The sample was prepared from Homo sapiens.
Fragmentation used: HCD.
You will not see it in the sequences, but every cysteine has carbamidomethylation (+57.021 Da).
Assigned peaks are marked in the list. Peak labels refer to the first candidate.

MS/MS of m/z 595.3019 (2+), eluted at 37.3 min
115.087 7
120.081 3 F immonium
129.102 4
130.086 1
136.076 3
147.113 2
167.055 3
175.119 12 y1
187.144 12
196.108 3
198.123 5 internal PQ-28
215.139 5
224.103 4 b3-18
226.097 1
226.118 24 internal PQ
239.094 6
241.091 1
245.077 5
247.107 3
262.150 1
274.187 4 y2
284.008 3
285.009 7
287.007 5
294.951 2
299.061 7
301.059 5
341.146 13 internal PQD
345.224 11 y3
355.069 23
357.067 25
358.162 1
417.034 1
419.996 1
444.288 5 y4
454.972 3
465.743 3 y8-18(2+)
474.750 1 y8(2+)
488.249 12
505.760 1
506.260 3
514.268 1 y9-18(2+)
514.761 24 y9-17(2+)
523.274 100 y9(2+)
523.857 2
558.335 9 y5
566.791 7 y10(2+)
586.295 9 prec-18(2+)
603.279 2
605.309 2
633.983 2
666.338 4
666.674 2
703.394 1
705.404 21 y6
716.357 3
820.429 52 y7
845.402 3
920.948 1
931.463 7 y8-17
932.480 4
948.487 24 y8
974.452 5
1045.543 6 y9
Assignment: GSPQDFNVAVR (0.99)
Mods: none; Calculated monoisotopic mass: 1188.5887 Da; Error: +0.4 ppm; Share of listed intensity explained: 65%; Cleavages seen: 10 of 10; Species: Homo sapiens; Measured neutral mass: 1188.589 Da; Order not fixed by the main ion series: none